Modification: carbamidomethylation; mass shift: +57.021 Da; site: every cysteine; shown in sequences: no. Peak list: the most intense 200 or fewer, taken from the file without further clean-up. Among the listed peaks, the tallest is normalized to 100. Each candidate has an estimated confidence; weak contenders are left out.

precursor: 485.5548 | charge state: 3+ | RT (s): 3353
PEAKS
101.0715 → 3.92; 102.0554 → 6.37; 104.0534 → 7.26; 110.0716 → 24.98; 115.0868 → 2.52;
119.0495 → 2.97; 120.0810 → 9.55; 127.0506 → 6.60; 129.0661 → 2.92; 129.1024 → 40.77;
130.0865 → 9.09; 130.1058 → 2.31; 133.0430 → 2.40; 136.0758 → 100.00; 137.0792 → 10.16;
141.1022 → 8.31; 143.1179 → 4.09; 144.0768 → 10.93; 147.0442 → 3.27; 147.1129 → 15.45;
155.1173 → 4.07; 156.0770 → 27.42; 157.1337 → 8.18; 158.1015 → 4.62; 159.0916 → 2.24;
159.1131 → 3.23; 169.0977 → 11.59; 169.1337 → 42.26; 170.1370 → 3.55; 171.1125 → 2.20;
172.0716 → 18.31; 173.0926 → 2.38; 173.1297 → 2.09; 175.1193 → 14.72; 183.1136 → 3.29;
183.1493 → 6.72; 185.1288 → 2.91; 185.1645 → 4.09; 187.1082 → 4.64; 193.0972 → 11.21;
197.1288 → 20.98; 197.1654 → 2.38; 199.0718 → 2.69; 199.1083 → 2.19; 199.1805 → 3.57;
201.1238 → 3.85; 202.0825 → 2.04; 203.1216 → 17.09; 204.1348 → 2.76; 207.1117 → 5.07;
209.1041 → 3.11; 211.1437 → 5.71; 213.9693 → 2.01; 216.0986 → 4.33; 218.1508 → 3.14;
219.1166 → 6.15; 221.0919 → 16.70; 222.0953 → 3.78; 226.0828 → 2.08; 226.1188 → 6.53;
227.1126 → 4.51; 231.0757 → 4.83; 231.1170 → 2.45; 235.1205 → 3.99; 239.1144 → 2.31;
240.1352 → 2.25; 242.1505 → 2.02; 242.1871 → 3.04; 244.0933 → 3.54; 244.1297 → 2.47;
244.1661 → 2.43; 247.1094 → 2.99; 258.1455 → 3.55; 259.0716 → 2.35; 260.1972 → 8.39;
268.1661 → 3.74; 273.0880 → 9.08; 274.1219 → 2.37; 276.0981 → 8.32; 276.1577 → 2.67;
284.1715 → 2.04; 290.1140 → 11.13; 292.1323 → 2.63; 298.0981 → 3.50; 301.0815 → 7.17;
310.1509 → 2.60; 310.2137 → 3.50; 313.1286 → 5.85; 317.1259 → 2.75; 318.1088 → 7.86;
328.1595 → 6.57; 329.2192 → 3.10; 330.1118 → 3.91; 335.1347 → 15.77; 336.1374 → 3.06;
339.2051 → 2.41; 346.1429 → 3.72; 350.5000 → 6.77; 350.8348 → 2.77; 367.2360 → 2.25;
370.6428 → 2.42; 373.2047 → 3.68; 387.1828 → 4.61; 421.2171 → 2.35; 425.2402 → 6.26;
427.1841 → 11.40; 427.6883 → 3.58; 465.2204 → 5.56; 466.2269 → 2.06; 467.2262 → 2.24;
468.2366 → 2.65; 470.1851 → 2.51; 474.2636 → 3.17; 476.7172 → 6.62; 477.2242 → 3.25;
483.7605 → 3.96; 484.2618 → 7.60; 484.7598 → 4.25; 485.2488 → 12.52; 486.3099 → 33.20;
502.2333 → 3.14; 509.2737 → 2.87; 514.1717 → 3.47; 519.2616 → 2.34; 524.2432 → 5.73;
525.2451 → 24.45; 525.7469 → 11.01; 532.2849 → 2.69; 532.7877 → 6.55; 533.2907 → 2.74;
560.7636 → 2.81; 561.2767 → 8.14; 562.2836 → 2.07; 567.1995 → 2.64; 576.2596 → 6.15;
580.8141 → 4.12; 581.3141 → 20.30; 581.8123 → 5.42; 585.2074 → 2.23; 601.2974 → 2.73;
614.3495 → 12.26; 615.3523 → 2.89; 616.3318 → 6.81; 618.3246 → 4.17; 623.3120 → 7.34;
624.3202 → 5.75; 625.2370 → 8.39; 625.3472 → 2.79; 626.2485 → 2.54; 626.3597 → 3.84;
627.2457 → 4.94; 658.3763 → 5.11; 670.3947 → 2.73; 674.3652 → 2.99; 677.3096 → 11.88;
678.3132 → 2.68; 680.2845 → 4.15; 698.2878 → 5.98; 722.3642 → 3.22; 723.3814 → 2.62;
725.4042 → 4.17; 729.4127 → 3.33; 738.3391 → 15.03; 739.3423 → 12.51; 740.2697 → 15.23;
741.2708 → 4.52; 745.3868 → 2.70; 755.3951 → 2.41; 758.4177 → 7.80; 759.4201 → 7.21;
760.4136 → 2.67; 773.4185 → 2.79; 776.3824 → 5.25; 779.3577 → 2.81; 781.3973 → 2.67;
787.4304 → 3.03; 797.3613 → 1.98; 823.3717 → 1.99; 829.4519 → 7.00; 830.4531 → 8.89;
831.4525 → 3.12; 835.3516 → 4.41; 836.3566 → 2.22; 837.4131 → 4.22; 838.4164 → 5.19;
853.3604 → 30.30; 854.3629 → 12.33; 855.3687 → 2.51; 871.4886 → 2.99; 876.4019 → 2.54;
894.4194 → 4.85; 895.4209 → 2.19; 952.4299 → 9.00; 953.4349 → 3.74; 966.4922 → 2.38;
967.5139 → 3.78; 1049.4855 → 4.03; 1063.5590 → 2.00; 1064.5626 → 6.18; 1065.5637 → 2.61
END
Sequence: NGYAPVLDCHTAH
How sure: very high
Other possibilities: nothing close
PTMs: only the fixed ones | Formula: C62H91N19O20S | Share of listed intensity explained: 30% | Bonds covered: 11 of 12 | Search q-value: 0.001
Interpreted peaks:
  136.0758 Imm-Y
  853.3604 y7
  156.0770 y1
  110.0716 Imm-H
  525.2451 y9^2
  172.0716 b2
  335.1347 b3
  854.3629 y7 isotope
  427.1841 y7^2
  525.7469 y9^2 isotope
  144.0768 a2
  137.0792 Imm-Y isotope
  952.4299 y8
  318.1088 b3-NH3
  476.7172 y8^2
  328.1595 y3
  425.2402 int. PVLD
  313.1286 y5^2
  465.2204 y4
  227.1126 y2
  835.3516 y7-H2O
  1049.4855 y9
  268.1661 int. APV
  953.4349 y8 isotope
  427.6883 y7^2 isotope
  310.2137 int. PVL
  514.1717 int. DCHT
  209.1041 y2-H2O
  336.1374 b3 isotope
  560.7636 y10^2
  317.1259 b3-H2O
  310.1509 y3-H2O
  855.3687 y7 2nd isotope
  370.6428 y6^2
  133.0430 Imm-C(cam)
  836.3566 y7-H2O isotope
  466.2269 y4 isotope

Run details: The sample derives from Dreissena rostriformis bugensis. Proteins were cut into peptides with trypsin. The mass spectrometer was Q Exactive HF-X.